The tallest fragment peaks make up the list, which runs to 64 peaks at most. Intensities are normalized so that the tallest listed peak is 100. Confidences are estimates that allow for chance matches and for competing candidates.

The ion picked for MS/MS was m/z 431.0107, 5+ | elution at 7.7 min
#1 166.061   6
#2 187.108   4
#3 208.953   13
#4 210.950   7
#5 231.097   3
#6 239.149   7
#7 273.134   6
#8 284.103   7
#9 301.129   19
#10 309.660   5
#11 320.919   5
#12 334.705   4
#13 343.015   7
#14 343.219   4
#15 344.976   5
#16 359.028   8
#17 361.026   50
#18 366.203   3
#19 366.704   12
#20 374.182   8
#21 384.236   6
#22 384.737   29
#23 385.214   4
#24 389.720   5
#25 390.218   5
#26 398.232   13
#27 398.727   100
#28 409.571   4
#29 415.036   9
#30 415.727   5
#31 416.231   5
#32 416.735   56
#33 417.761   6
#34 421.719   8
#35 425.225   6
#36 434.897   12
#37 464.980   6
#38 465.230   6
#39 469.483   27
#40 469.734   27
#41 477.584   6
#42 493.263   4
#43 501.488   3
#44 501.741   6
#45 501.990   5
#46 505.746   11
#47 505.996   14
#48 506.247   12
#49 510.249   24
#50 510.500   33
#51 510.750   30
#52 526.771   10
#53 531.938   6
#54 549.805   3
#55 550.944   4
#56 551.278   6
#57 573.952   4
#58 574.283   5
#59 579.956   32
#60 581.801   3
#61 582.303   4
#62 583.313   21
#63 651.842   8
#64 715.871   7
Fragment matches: 231.097 y2 | 434.897 y12³⁺ | 477.584 y14³⁺ | 531.938 y15³⁺ | 550.944 y16³⁺ | 551.278 y16³⁺ 13C | 579.956 y17³⁺ | 582.303 y6-H2O | 583.313 y11²⁺ | 651.842 y12²⁺ | 715.871 y14²⁺
Proposed peptide: [Acetyl]-AYHSGYGAHGSKHRARAAPD
Probability correct: 90%
Mods: acetylation on the N-terminus; Formula: C92H135N33O28; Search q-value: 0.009; Organism: Homo sapiens; Precursor neutral mass: 2150.017 Da

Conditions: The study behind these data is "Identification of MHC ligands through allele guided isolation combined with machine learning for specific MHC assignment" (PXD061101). The sample was sourced from Homo sapiens. The study tests how the acetonitrile concentration used to elute MHC class I ligands from C18 cartridges changes which ligands are recovered, including modified peptides and allele-specific ligands. Immunoprecipitated MHC eluates from one cell line lysate were split and eluted with 5%, 20%, 35%, 50% acetonitrile or a sequential mix. The data also support a new MHC class I ligand prediction algorithm. Sample conditions: strain: LP-1; material: cell line MHC class I immunopeptides; extract: 50% acetonitrile C18 elution. Which protease was used? None; the peptides were measured undigested. Peptides were fragmented with HCD and the spectra were recorded on Q Exactive.